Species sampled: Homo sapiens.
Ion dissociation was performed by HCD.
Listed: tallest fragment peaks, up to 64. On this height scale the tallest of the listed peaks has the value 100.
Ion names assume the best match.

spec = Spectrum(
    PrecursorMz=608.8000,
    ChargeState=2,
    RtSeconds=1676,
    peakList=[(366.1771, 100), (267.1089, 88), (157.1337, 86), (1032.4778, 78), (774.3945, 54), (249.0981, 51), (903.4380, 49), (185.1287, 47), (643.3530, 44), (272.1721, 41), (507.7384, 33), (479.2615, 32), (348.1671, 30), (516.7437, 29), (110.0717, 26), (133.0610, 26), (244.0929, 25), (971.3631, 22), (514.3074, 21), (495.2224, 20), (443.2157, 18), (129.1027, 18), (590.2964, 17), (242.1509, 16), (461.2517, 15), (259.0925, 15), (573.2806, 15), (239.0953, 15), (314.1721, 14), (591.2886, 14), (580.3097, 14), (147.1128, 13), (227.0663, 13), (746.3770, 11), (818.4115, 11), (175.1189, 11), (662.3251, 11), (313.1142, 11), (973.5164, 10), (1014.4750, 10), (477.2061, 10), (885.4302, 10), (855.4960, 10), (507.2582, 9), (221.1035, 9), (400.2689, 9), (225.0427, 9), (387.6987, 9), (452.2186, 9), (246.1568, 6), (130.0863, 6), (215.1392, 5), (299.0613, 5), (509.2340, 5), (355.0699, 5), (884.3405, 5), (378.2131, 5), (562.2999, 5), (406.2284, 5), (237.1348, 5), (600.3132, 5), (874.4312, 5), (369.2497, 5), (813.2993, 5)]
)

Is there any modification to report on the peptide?
No reportable modification.

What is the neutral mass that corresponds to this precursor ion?
1215.585 Da, calculated as (m/z − 1.00728) × 2.

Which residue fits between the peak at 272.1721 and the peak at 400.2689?
The interval measures 128.0968 and matches lysine (K), residue mass 128.0950.

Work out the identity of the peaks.
  175.1189 y1 +R
  272.1721 y2 +P
  400.2689 y3 +K
  514.3074 y4 +N
  643.3530 y5 +E
  774.3945 y6 +M
  387.6987 y6++
  903.4380 y7 +E
  452.2186 y7++
  1032.4778 y8 +E
  516.7437 y8++
  573.2806 y9++ +L
  185.1287 b2 +AL
  314.1721 b3 +E
  443.2157 b4 +E
  885.4302 y7-H2O
  1014.4750 y8-H2O
  507.7384 y8-H2O++
  157.1337 a2
  244.0929 int. EN
  259.0925 int. EE

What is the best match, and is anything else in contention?
ALEEMENKPR
Conf.: highly likely

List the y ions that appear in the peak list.
y1, y2, y3, y4, y5, y6, y7, y8 and y9.

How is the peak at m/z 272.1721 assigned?
It is y2 at m/z 272.1721: the last 2 residues (PR), charge 1+.

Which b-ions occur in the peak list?
b2, b3 and b4.